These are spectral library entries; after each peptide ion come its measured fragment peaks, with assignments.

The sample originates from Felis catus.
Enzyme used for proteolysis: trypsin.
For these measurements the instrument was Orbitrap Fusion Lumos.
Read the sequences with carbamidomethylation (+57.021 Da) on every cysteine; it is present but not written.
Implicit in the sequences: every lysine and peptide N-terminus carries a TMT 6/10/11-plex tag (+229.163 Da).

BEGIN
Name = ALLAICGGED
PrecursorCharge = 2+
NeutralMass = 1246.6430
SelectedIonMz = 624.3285
	102.055 (11) <immonium E>
	104.053 (5)
	110.071 (22)
	120.081 (27)
	133.043 (12) <immonium C(cam)>
	143.081 (8)
	159.092 (7)
	187.071 (5)
	191.085 (7)
	201.124 (5)
	207.124 (5)
	213.087 (8)
	218.059 (7)
	227.066 (6)
	230.170 (42) <tag ion>
	235.119 (7)
	244.093 (7) <internal-GGE>
	245.077 (18) <y2-H2O>
	248.181 (9)
	275.081 (13) <internal-CGG>
	284.124 (7)
	301.208 (10) <b1>
	314.685 (13)
	345.196 (6)
	359.119 (5) <y4-H2O>
	367.160 (6)
	376.276 (44)
	390.763 (7)
	414.292 (13) <b2>
	420.201 (6)
	433.298 (7)
	451.705 (6)
	473.293 (6)
	473.329 (13)
	491.304 (22)
	501.288 (16)
	515.733 (19)
	519.149 (5) <y5-H2O>
	527.376 (42) <b3>
	536.259 (5)
	536.308 (6)
	572.324 (14)
	581.832 (5)
	584.288 (6)
	586.823 (7)
	598.413 (100) <b4>
	611.271 (11)
	621.349 (12)
	628.362 (43)
	630.356 (19)
	683.503 (8) <a5>
	686.368 (42)
	711.497 (35) <b5>
	721.375 (5)
	727.430 (15)
	763.427 (7)
	780.515 (5)
	780.918 (6)
	820.443 (8)
	840.520 (9)
	854.453 (11)
	871.523 (8) <b6>
	928.544 (6) <b7>
	1025.592 (11)
END
Probability correct: 99%

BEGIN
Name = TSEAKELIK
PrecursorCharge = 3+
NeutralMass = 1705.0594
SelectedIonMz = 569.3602
	158.129 (2)
	175.119 (3)
	175.156 (2)
	176.159 (3)
	188.159 (3)
	230.170 (25) <tag ion>
	248.181 (1)
	315.259 (3)
	331.218 (3) <b1>
	343.254 (8)
	376.275 (11) <y1>
	391.604 (4)
	398.250 (9)
	399.198 (2)
	488.299 (2) <b5²⁺>
	489.360 (4) <y2>
	506.317 (1)
	530.350 (5)
	537.343 (4)
	538.823 (2)
	547.293 (4) <b3>
	552.818 (7) <b6²⁺>
	554.686 (5)
	560.827 (2)
	563.356 (7) <p-H2O³⁺>
	580.394 (5) <y6²⁺>
	586.902 (1)
	595.359 (2)
	602.442 (5) <y3>
	609.361 (9) <b7²⁺>
	631.399 (2)
	635.353 (1)
	644.914 (2) <y7²⁺>
	665.902 (6) <b8²⁺>
	674.907 (3)
	688.431 (5) <y8²⁺>
	694.423 (1)
	698.438 (2)
	721.405 (2)
	731.487 (3) <y4>
	738.955 (13)
	752.465 (1)
	765.470 (3)
	765.966 (7)
	774.474 (48)
	774.975 (100)
	789.474 (2)
	795.491 (12)
	818.468 (1)
	845.449 (1)
	931.625 (1)
	946.495 (1)
	980.519 (4)
	983.518 (2)
	1060.594 (2)
	1172.676 (1)
	1173.673 (3)
	1217.721 (2) <b7>
	1218.733 (2) <b7 13C>
	1319.779 (3)
	1372.789 (2)
	1389.811 (6)
	1391.818 (12)
	1395.829 (2)
END
Probability correct: 99%

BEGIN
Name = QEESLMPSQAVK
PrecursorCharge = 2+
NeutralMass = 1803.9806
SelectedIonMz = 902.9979
	103.869 (7)
	107.589 (7)
	110.541 (8)
	136.703 (11)
	148.180 (11)
	148.196 (13)
	148.206 (14)
	148.213 (19)
	148.221 (37)
	148.230 (49)
	148.248 (49)
	148.257 (44)
	148.265 (21)
	148.274 (11)
	148.281 (11)
	148.305 (11)
	163.383 (12)
	169.928 (12)
	173.149 (12)
	175.499 (11)
	230.170 (58) <tag ion>
	350.195 (13)
	376.275 (52) <y1>
	432.852 (13)
	453.886 (12)
	471.981 (13)
	475.345 (15) <y2>
	487.271 (15) <b2>
	491.286 (13)
	514.680 (14)
	517.138 (12)
	532.942 (13)
	536.745 (14)
	546.383 (16) <y3>
	616.315 (26) <b3>
	703.344 (42) <b4>
	708.812 (14)
	788.439 (16) <a5>
	798.421 (17) <b5-H2O>
	816.428 (52) <b5>
	858.522 (100) <y6>
	947.469 (89) <b6>
	1148.110 (14)
	1189.677 (19) <y9>
	1341.817 (16)
	1346.480 (16)
	1646.861 (15)
	1648.859 (24)
END
Probability correct: 99%

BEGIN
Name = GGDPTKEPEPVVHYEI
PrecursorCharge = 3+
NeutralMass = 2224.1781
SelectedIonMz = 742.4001
	110.071 (47) <immonium H>
	136.075 (7) <immonium Y>
	166.060 (2)
	169.133 (3) <internal-PV-CO>
	197.128 (5) <internal-PV>
	209.139 (3) <internal-VH-CO>
	227.102 (3) <internal-EP>
	230.169 (9) <tag ion>
	237.134 (5) <internal-VH>
	265.117 (6) <internal-YE-CO>
	273.134 (9) <internal-HY-CO>
	293.112 (8) <internal-YE>
	301.128 (13) <internal-HY>
	387.255 (3)
	400.196 (2) <internal-VHY>
	412.160 (5) <internal-HYE-H2O>
	430.170 (5) <internal-HYE>
	458.236 (2)
	459.238 (51) <b3>
	489.600 (4)
	507.801 (8) <b6²⁺>
	558.325 (7)
	561.265 (13) <y4>
	572.322 (34) <b7²⁺>
	601.331 (18)
	620.849 (4) <b8²⁺>
	646.354 (5)
	656.019 (3)
	660.330 (3) <y5>
	663.372 (2)
	671.372 (12)
	676.366 (4) <b9-H2O²⁺>
	684.867 (3)
	685.369 (70) <b9²⁺>
	689.365 (2)
	690.871 (7)
	698.699 (8)
	702.925 (3)
	711.900 (3)
	725.359 (2) <internal-PVVHYE>
	733.896 (19) <b10²⁺>
	769.432 (32)
	774.424 (4) <b11-H2O²⁺>
	782.931 (4)
	783.429 (100) <b11²⁺>
	810.964 (3)
	818.430 (4)
	818.964 (14)
	821.418 (2)
	823.954 (2) <b12-H2O²⁺>
	832.963 (93) <b12²⁺>
	845.523 (5)
	856.456 (2) <y7>
	883.973 (3) <y13²⁺>
	887.493 (3)
	901.491 (3) <b13²⁺>
	911.498 (7) <internal-PTKEPE>
	1035.568 (3)
	1079.626 (3)
	1107.618 (5)
	1143.634 (4) <b7>
	1178.694 (2)
	1206.687 (7)
	1369.726 (3) <b9>
END
Probability correct: 99%

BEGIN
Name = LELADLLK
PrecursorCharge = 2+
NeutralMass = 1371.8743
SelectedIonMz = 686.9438
	110.071 (36)
	120.080 (52)
	133.042 (22)
	133.060 (9)
	136.075 (34)
	159.091 (16)
	175.118 (11)
	176.159 (8)
	178.239 (14)
	197.128 (9)
	198.075 (9)
	201.122 (14)
	215.138 (9)
	230.169 (95) <tag ion>
	246.126 (17)
	315.258 (23) <a1>
	343.253 (36) <b1>
	376.274 (100) <y1>
	399.151 (12)
	414.292 (8)
	433.296 (79)
	444.300 (9) <a2>
	456.339 (11)
	458.277 (9)
	459.283 (10)
	471.311 (44)
	472.296 (25) <b2>
	473.327 (61)
	489.357 (26) <y2>
	513.359 (8)
	536.261 (16)
	544.326 (11)
	557.383 (9) <a3>
	562.337 (68)
	564.257 (33)
	585.381 (10) <b3>
	587.375 (10)
	602.441 (43) <y3>
	616.299 (9)
	657.416 (8)
	659.397 (18)
	675.422 (29)
	694.446 (9)
	696.421 (15)
	717.473 (12) <y4>
	771.441 (41) <b5>
	785.462 (9)
	788.507 (12) <y5>
	884.527 (17) <b6>
	898.514 (12)
	901.593 (11) <y6>
	958.499 (30)
	962.399 (25)
	963.401 (28)
	997.606 (21) <b7>
	1030.627 (14) <y7>
	1082.473 (14)
	1109.470 (23)
	1110.468 (26)
	1143.724 (9)
	1214.754 (18)
	1215.753 (28)
	1218.760 (21)
	1223.553 (19)
END
Probability correct: 99%